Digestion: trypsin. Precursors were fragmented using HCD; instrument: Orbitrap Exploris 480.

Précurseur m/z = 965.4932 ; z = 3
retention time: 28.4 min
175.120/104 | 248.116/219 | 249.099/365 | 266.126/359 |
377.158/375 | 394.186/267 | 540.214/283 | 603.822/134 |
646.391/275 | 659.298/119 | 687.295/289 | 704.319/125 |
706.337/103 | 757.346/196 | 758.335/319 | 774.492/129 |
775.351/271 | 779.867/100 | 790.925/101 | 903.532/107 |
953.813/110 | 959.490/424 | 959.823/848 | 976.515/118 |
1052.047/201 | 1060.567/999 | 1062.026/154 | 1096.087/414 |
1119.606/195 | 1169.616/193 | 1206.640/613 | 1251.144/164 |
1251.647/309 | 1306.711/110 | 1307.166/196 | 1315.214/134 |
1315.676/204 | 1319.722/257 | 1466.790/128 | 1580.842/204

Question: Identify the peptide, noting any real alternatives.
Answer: QHQYFAPAGTNVNFISSEEKGTLSLR (confidence 99%)

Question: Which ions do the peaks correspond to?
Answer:
y1	175.120
b2-H2O	248.116
b2-NH3	249.099
b2	266.126
b3-NH3	377.158
b3	394.186
y11²⁺	603.822
y6	646.391
b5-NH3	687.295
b5	704.319
b6-H2O	757.346
b6-NH3	758.335
y7	774.492
b6	775.351
b14-NH3²⁺	779.867
y14²⁺	790.925
y8	903.532
p-H2O³⁺	959.490
p-NH3³⁺	959.823
y18²⁺	976.515
y20-NH3²⁺	1052.047
y20²⁺	1060.567
y21²⁺	1096.087
y10	1119.606
y22²⁺	1169.616
y11	1206.640
y23²⁺	1251.144
y23²⁺ iso1	1251.647
y12	1319.722
y13	1466.790
y14	1580.842

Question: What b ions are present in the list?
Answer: b2, b3, b5 and b6.

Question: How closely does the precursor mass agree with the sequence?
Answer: Calculated m/z: 965.4859; error: +7.6 ppm.

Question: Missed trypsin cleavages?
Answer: Yes; the enzyme missed 1, after K20.

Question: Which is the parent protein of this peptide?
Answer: Diaminopimelate epimerase (dapF, A0A4P6I513, Solidesulfovibrio carbinolicus), residues 183 to 208.